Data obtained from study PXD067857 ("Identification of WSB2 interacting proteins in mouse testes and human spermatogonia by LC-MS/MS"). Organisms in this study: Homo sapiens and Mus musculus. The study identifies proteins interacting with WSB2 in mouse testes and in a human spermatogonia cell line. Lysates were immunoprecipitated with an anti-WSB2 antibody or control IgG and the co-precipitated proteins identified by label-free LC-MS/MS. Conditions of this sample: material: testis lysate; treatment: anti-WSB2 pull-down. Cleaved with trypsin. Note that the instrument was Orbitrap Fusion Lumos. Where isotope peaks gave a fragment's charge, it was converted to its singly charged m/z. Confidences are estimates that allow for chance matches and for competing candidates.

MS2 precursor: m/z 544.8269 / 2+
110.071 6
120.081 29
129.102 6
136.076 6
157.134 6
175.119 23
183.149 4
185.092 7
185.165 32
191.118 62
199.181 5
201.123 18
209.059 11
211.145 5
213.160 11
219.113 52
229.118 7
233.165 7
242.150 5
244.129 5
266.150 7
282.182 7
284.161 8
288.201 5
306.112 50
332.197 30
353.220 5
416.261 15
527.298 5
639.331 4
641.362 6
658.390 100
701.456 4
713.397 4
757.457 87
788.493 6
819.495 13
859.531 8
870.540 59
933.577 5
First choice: AFLVLEQLR (99%)
Precursor error: +0.2 ppm; Order not fixed by the main ion series: A1-F2, L5-E6
Marked peaks: 120.081 imm(F); 175.119 y1; 185.165 internal-LV-28; 191.118 a2; 213.160 internal-LV; 219.113 b2; 242.150 internal-QL; 288.201 y2; 332.197 b3; 416.261 y3; 527.298 y4-18; 641.362 y5-17; 658.390 y5; 757.457 y6; 870.540 y7